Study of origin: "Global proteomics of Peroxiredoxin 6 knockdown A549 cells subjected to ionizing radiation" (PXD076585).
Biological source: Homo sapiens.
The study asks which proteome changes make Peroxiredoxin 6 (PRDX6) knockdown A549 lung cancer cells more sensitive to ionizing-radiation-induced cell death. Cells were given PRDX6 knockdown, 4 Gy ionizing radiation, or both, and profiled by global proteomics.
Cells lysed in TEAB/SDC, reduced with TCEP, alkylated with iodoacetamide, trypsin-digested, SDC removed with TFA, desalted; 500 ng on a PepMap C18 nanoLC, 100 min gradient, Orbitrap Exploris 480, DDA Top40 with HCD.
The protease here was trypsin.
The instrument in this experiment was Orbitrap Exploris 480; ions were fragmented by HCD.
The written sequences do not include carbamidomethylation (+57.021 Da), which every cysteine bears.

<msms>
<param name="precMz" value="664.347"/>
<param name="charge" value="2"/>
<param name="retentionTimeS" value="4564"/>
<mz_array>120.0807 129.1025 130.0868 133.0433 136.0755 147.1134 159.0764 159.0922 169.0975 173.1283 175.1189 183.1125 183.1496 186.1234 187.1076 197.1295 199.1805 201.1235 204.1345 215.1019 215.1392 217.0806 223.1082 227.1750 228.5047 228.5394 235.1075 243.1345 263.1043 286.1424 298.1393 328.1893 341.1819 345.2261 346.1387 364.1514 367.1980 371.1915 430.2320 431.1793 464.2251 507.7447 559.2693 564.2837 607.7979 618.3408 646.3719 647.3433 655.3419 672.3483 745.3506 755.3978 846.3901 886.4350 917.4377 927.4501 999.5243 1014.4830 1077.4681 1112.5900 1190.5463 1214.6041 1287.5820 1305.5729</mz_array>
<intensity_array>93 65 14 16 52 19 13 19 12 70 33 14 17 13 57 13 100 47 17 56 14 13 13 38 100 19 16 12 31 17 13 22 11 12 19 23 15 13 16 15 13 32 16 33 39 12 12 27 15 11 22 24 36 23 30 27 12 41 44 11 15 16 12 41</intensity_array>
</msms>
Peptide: ISLSGDHCIIGR, 99%
Mods: only the fixed ones | Elemental formula: C55H94N18O18S | Intensity explained: 26% | Bonds covered: 8 of 11 | Taxon: Homo sapiens | Observed mass: 1326.679 Da | Stretches of unproven order: G5-D6, C8-I9, I10-G11
Fragment assignments: 173.13: a2 | 201.12: b2 | 1014.48: y9 | 607.80: y11^2 | 175.12: y1 | 564.28: y10^2 | 507.74: y9^2 | 927.45: y8 | 755.40: y6 | 1214.60: y11 | 133.04: immonium C(cam) | 655.34: precursor-H2O^2 | 183.11: b2-H2O | 464.23: y8^2 | 345.23: y3 | 618.34: y5